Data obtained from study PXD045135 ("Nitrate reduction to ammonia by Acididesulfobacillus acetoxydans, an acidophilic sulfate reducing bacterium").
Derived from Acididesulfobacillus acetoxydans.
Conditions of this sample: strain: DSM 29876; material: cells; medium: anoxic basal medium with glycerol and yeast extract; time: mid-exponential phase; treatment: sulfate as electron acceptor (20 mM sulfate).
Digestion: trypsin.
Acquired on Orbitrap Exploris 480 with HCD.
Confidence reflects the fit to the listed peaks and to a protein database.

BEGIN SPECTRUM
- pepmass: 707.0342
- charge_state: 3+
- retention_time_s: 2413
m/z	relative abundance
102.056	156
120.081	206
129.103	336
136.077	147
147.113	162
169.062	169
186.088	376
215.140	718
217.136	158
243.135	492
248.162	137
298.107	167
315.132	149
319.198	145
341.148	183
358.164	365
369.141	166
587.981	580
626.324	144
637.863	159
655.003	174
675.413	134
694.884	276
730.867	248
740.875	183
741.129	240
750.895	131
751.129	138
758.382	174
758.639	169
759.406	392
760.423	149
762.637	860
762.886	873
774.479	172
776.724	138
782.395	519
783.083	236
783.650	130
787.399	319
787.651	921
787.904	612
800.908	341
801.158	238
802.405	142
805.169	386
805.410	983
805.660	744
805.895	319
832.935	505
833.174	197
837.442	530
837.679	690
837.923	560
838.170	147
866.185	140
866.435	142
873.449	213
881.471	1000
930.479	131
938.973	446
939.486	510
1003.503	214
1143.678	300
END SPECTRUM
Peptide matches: {"LEDPFENMGAQLVKEVATK": "confident, 99%"}
Modified residues: none | Precursor mass error: +6.6 ppm | Matched intensity: 34% | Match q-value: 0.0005 | Specificity: one end was not made by the enzyme
Peak assignments: y1 +K at 147.113, y2 +T at 248.162, y3 +A at 319.198, y6 +KEV at 675.413, y7 +V at 774.479, y11 at 1143.678, y12++ +M at 637.863, y13++ +N at 694.884, y14++ +E at 759.406, y15++ +F at 832.935, y16++ +P at 881.471, y16+++ at 587.981, y17++ +D at 938.973, y17+++ at 626.324, y18++ +E at 1003.503, b2 +LE at 243.135, b3 +D at 358.164, y1-H2O at 129.103, y14-NH3++ at 750.895, y17-NH3++ at 930.479, a2 at 215.140, immonium E at 102.056, immonium F at 120.081